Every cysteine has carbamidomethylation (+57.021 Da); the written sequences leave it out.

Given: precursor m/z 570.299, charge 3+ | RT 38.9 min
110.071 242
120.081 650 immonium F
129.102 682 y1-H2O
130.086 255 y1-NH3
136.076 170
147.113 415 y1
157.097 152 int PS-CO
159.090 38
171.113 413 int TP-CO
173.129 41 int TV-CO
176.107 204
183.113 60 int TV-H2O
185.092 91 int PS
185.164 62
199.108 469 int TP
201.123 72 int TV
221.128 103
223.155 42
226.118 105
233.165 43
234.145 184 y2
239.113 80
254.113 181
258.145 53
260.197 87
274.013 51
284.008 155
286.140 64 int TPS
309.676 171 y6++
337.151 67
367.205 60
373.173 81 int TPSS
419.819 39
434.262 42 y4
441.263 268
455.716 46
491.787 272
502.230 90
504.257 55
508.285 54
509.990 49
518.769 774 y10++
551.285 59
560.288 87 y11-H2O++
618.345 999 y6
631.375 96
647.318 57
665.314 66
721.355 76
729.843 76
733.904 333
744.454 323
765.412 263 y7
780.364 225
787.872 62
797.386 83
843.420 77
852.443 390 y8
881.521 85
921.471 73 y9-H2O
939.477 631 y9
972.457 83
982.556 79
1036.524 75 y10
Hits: {"ENTVKTPSSFPSSLSK": "99%"}
Mods: none; Monoisotopic mass: 1707.8679 Da; Cleavages seen: 8 of 15

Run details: The sample was taken from Homo sapiens. Fragment ions were generated by HCD.